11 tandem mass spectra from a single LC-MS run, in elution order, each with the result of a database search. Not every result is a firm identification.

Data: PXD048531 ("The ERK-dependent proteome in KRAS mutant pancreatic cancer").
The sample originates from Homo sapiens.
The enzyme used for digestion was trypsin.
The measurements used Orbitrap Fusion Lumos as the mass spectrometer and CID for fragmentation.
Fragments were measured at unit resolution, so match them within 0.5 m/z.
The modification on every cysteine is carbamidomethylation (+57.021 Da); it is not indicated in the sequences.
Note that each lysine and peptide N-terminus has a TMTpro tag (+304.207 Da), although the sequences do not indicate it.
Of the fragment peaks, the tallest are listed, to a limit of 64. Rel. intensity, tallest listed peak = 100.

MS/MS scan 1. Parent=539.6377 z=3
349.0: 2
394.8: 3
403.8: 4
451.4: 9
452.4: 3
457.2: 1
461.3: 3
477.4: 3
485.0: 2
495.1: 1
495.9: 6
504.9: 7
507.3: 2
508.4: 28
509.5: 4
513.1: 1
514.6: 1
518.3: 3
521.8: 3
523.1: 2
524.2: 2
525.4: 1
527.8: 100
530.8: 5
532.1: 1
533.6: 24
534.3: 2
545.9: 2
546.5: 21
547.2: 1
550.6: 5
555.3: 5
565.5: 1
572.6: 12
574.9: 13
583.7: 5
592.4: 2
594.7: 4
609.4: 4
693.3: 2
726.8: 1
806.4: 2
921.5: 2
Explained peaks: 451.4 [y1 +K], 508.4 [y2 +G], 403.8 [y5++ +AQV], 545.9 [b7-H2O++], 533.6 [precursor-H2O+++], 509.5 [y2 M+1]
Best match: FDENAQVGK at M+1
P(correct): 0.98
Also possible: -
Intensity explained: 23%
Cleavages seen: 3 of 8
Residues the ladder does not order: F1-N4, A5-V7

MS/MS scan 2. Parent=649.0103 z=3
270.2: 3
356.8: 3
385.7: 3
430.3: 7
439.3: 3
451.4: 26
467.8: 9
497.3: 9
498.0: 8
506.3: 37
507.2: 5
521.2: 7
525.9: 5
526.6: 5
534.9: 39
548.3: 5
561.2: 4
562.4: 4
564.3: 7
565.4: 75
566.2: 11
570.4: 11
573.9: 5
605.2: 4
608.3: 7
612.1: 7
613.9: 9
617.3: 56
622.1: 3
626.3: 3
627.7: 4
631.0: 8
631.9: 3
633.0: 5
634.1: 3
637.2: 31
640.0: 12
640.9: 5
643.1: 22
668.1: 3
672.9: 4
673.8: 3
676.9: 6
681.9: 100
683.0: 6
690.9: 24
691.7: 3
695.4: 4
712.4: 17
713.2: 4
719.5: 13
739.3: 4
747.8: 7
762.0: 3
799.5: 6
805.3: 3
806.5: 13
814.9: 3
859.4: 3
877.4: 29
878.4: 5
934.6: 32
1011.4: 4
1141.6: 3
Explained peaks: 451.4 [y1 +K], 565.4 [y2 +N], 712.4 [y3 +F], 356.8 [y3++], 799.5 [y4 +S], 506.3 [y6++ +PN[Deamidated]], 534.9 [y7++ +G], 570.4 [y8++ +A], 613.9 [y9++ +S], 521.2 [b2 +DT], 719.5 [b4 +PT], 806.5 [b5 +S], 877.4 [b6 +A], 439.3 [b6++], 934.6 [b7 +G], 467.8 [b7++], 573.9 [b9++ +PN[Deamidated]], 617.3 [b10++ +S], 690.9 [b11++ +F], 548.3 [y2-NH3], 497.3 [y6-H2O++], 430.3 [b6-H2O++], 681.9 [b11-H2O++], 643.1 [precursor-H2O+++], 566.2 [y2 M+1], 713.2 [y3 M+1], 878.4 [b6 M+1]
Best match: DTPTSAGPN[Deamidated]SFNK
P(correct): 0.95
Also possible: -
Intensity explained: 74%
Cleavages seen: 9 of 12
Residues the ladder does not order: D1-T2, P3-T4, P8-N9

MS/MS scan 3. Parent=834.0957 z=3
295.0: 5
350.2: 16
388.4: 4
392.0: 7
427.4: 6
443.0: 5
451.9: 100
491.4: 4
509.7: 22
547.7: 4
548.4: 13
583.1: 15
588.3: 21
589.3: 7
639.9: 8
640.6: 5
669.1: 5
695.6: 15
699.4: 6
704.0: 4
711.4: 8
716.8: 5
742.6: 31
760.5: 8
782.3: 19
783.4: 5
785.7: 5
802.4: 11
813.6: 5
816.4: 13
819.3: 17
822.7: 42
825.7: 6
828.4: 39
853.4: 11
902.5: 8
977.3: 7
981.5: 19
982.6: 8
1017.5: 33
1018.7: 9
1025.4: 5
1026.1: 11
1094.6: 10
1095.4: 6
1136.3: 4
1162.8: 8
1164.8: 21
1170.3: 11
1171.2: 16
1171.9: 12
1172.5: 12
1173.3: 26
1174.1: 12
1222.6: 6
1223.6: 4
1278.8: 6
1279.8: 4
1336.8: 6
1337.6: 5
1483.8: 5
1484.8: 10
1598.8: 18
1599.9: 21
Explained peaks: 588.3 [y2 +HK], 295.0 [y2++], 902.5 [y5 +GEQ], 451.9 [y5++], 1017.5 [y6 +N[Deamidated]], 509.7 [y6++], 1164.8 [y7 +F], 583.1 [y7++], 1278.8 [y8 +N], 639.9 [y8++], 704.0 [y9++ +Q], 760.5 [y10++ +L], 977.3 [y14++], 548.4 [b2 +NE], 711.4 [b3 +Y], 782.3 [b4 +A], 853.4 [b5 +A], 981.5 [b6 +Q], 1094.6 [b7 +L], 1222.6 [b8 +Q], 1336.8 [b9 +N], 669.1 [b9++], 1483.8 [b10 +F], 742.6 [b10++], 1598.8 [b11 +N[Deamidated]], 1025.4 [b15++], 699.4 [y3-NH3], 589.3 [y2 M+1], 783.4 [b4 M+1], 982.6 [b6 M+1], 1018.7 [y6 M+1], 1223.6 [b8 M+1], 1279.8 [y8 M+1], 1599.9 [b11 M+1]
Best match: NEYAAQLQNFN[Deamidated]GEQHK
P(correct): 0.99
Also possible: -
Intensity explained: 58%
Cleavages seen: 12 of 15
Residues the ladder does not order: N1-E2, G12-Q14

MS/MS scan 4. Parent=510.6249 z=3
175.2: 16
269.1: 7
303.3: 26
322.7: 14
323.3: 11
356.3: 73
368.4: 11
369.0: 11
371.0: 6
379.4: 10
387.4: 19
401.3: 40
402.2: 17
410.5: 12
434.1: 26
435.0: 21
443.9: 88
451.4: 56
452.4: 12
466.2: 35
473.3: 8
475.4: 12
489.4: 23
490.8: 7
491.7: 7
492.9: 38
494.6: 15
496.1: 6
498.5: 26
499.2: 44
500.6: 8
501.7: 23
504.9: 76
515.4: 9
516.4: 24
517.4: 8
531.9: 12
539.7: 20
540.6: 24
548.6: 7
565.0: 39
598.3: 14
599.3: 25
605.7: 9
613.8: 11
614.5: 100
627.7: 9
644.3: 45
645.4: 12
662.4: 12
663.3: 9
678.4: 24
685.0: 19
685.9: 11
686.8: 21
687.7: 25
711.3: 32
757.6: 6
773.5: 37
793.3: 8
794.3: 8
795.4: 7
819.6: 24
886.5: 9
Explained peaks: 175.2 [y1 +R], 303.3 [y2 +Q], 516.4 [y4 +NV], 757.6 [y6 +LQ], 379.4 [y6++], 515.4 [b2 +PI], 773.5 [b4 +EE], 614.5 [b8++], 678.4 [b9++ +Q], 443.9 [y7++ or b5++], 565.0 [y9++ or b7++], 644.3 [y5 or b3], 886.5 [y7 or b5], 504.9 [precursor-H2O+++], 517.4 [y4 M+1]
Best match: PIEELQNVQR
P(correct): 0.99
Also possible: -
Intensity explained: 36%
Cleavages seen: 5 of 9
Residues the ladder does not order: P1-I2, L5-Q6, N7-V8

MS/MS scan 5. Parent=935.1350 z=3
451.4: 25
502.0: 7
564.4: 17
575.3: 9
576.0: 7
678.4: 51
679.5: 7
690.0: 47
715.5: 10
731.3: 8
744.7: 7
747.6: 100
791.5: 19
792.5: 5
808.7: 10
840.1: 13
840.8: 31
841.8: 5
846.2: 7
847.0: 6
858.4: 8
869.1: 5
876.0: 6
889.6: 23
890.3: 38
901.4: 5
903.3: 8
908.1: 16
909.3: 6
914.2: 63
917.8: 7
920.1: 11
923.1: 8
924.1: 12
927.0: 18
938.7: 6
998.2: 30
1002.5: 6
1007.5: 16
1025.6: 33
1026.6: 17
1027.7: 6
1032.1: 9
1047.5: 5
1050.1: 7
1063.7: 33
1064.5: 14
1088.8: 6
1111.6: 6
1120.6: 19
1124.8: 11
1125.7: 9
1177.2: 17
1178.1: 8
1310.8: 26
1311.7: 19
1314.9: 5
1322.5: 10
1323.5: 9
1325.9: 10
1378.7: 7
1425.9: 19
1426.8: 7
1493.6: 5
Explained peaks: 451.4 [y1 +K], 564.4 [y2 +I], 678.4 [y3 +N], 791.5 [y4 +I], 938.7 [y5 +F], 1025.6 [y6 +S], 1124.8 [y7 +V], 1310.8 [y9 +GE], 1425.9 [y10 +N[Deamidated]], 901.4 [y14++], 731.3 [b3 +CEH], 903.3 [b5 +DG], 1002.5 [b6 +V], 575.3 [b7++ +M[Oxidation]], 1378.7 [b10 +TGA], 690.0 [b10++], 1493.6 [b11 +N[Deamidated]], 747.6 [b11++], 840.8 [b13++ +GE], 890.3 [b14++ +V], 1063.7 [b17++ +SFI], 1120.6 [b18++ +N], 1177.2 [b19++ +I], 998.2 [b16-H2O++], 1111.6 [b18-H2O++], 679.5 [y3 M+1], 792.5 [y4 M+1], 1026.6 [y6 M+1], 1125.7 [y7 M+1], 1311.7 [y9 M+1], 1426.8 [y10 M+1]
Best match: CEHDGVM[Oxidation]TGAN[Deamidated]GEVSFINIK
P(correct): 0.98
Also possible: -
Intensity explained: 64%
Cleavages seen: 13 of 19
Residues the ladder does not order: C1-H3, D4-G5, T8-A10, G12-E13

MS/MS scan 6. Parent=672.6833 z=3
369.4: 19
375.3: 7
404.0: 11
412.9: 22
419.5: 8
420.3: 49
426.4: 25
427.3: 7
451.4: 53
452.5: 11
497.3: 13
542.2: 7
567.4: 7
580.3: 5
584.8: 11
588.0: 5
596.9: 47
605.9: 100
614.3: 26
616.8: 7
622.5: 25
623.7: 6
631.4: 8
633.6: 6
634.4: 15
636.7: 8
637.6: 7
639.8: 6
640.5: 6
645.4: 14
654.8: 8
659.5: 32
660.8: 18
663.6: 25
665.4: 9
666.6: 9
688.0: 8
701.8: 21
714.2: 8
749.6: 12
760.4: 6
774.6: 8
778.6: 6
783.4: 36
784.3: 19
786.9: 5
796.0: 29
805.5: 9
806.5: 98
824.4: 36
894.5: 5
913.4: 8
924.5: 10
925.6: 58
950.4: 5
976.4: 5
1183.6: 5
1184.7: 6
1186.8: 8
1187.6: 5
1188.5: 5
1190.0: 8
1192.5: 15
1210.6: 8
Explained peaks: 369.4 [y3 +PPR], 426.4 [y4 +G], 497.3 [y5 +A], 913.4 [y9], 1210.6 [y12 +PAE], 605.9 [y12++], 659.5 [b3 +QLL], 806.5 [b4 +F], 404.0 [b4++], 616.8 [b8++], 760.4 [b11++ +DN[Deamidated]G], 796.0 [b12++ +A], 824.4 [b13++ +G], 1192.5 [y12-H2O], 596.9 [y12-H2O++], 665.4 [b9-H2O++], 631.4 [a3], 427.3 [y4 M+1]
Best match: QLLFPAEEDN[Deamidated]GAGPPR
P(correct): 0.80
Also possible: anything else, 0.20

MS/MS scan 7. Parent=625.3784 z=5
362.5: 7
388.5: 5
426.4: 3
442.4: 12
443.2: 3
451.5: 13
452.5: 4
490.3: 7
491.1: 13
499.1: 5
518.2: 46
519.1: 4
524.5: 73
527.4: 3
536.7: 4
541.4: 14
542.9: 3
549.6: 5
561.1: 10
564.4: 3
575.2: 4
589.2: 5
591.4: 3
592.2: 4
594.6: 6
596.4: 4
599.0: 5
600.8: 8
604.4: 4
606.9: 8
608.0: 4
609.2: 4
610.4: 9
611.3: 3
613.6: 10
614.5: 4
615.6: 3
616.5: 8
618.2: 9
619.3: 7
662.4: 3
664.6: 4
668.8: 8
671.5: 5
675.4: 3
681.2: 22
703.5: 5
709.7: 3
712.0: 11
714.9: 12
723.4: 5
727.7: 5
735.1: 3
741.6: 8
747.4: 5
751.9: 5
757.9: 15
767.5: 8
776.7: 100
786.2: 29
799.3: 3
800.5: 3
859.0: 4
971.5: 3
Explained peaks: 451.5 [y1 +K], 442.4 [y2++ +K], 776.7 [y8++], 518.2 [y8+++], 681.2 [y10+++ +GK], 714.9 [y11+++ +T], 757.9 [y12+++ +E], 610.4 [b3 +AAY], 723.4 [b4 +L], 541.4 [b7++ +QET], 786.2 [b9++ +GK], 561.1 [b8-H2O++], 452.5 [y1 M+1], 611.3 [b3 M+1]
Best match: AAYLQETGKPLDETLKK at M+1
P(correct): 0.99
Also possible: -
Intensity explained: 47%
Cleavages seen: 8 of 16
Residues the ladder does not order: A1-Y3, G8-K9, P10-L15

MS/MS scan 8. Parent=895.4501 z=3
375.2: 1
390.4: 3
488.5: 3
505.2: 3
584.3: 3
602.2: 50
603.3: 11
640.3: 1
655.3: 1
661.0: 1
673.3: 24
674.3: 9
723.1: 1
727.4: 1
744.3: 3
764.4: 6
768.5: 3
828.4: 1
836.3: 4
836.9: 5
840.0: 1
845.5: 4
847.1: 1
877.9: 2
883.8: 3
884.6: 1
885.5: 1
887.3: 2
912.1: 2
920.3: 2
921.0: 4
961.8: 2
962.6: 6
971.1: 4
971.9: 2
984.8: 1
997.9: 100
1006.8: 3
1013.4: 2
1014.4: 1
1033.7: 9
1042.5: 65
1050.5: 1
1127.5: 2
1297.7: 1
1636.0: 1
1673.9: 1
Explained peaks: 390.4 [y3 +SQR], 505.2 [y4 +N[Deamidated]], 602.2 [y5 +P], 673.3 [y6 +A], 744.3 [y7 +A], 845.5 [y8 +T], 1013.4 [y10 +PA], 836.9 [b12++], 921.0 [b14++ +PA], 1006.8 [b16++ +TA], 1042.5 [b17++ +A], 584.3 [y5-H2O], 997.9 [b16-H2O++], 603.3 [y5 M+1], 674.3 [y6 M+1], 1014.4 [y10 M+1]
Best match: AYTSPLIDMFNNPATAAPN[Deamidated]SQR
P(correct): 0.85
Also possible: AYTSPLIDMFNNPATAAPNSQ[Deamidated]R, 0.10
Intensity explained: 81%
Cleavages seen: 7 of 21
Residues the ladder does not order: A1-N12, P13-A14, S20-R22

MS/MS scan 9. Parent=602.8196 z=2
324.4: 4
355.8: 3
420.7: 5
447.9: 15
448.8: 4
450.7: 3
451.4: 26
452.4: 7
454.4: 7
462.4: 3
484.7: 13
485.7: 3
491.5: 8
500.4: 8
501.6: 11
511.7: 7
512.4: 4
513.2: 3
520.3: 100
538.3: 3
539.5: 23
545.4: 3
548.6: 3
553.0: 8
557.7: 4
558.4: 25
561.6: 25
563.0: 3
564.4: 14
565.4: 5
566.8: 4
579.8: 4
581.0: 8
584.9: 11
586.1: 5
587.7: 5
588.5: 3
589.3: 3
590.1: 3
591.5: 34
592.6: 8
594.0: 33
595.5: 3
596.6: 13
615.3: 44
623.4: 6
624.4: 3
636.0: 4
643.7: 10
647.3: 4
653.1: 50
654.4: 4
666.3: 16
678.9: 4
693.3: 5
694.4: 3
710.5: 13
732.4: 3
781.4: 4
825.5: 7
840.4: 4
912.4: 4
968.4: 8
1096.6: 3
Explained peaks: 666.3 [y6], 539.5 [b2 +SF], 693.3 [b4 +PG], 840.4 [b5 +F], 968.4 [b6 +Q], 594.0 [precursor-H2O++]
Best match: SFPGFQAF
P(correct): 0.65
Also possible: anything else, 0.35

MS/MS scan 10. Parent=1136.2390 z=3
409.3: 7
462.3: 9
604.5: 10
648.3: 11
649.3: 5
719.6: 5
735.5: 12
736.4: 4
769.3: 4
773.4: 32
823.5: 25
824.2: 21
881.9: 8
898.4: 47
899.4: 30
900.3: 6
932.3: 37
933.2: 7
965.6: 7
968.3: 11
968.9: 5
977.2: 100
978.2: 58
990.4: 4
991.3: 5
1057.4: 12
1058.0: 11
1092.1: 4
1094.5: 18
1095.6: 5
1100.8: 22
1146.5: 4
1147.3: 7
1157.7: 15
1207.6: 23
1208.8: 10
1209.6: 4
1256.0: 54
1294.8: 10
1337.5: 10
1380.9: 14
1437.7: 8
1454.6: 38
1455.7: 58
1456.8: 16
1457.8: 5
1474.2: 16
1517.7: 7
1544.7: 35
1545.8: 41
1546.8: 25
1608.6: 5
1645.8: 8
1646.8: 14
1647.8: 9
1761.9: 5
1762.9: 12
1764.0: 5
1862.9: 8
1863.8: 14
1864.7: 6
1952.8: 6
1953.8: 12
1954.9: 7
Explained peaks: 462.3 [y4], 648.3 [y5 +W], 990.4 [y8 +QDV], 1146.5 [y10 +GV], 1544.7 [y13 +PDW], 773.4 [y13++], 1645.8 [y14 +T], 823.5 [y14++], 1952.8 [y17 +PPL], 977.2 [y17++], 1057.4 [y18++ +C], 1100.8 [y19++ +S], 735.5 [b5], 898.4 [b6 +Y], 1094.5 [b8 +PV], 1207.6 [b9 +I], 604.5 [b9++], 1294.8 [b10 +S], 1454.6 [b11 +C], 1761.9 [b14 +PPL], 881.9 [b14++], 1862.9 [b15 +T], 932.3 [b15++], 1437.7 [b11-NH3], 649.3 [y5 M+1], 736.4 [b5 M+1], 899.4 [b6 M+1], 1095.6 [b8 M+1], 1208.8 [b9 M+1], 1545.8 [y13 M+1]
Best match: SGNTAYPVISCPPLTPDWGVQDVWSSLR
P(correct): 0.90
Also possible: -
Intensity explained: 56%
Cleavages seen: 12 of 27
Residues the ladder does not order: S1-A5, P7-V8, P12-L14, P16-W18, G19-V20, Q21-V23, S25-R28

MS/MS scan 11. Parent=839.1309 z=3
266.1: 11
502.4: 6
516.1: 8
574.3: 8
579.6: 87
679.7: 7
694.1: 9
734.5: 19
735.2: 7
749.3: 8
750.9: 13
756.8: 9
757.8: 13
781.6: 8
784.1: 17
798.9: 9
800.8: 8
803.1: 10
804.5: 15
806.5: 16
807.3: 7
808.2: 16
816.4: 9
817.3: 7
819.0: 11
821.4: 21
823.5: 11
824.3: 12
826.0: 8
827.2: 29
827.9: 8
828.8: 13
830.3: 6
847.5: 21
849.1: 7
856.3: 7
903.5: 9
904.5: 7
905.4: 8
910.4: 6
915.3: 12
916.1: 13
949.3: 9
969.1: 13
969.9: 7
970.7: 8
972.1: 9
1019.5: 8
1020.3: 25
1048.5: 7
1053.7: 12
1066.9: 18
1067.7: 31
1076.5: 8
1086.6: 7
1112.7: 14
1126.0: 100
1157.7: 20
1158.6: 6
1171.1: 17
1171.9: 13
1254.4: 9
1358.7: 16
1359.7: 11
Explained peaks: 266.1 [y2 +CS], 749.3 [y7], 949.3 [y9 +VT], 1048.5 [y10 +V], 1358.7 [y13 +PNV], 574.3 [b3 +VAV], 847.5 [b6 +SAD], 1157.7 [b9 +PNV], 734.5 [b12++ +PNV], 784.1 [b13++ +V], 969.1 [b17++], 1019.5 [b18++ +T], 1076.5 [b19++ +L], 1126.0 [b20++ +V], 903.5 [b16-H2O++], 579.6 [y5 or b9++], 1158.6 [b9 M+1], 1359.7 [y13 M+1]
Best match: VAVSADPNVPNVVVTGLTLVCS
P(correct): 0.90
Also possible: -
Intensity explained: 42%
Cleavages seen: 10 of 21
Residues the ladder does not order: V1-V3, S4-D6, P7-V9, P10-V12, V14-T15, G16-L17, C21-S22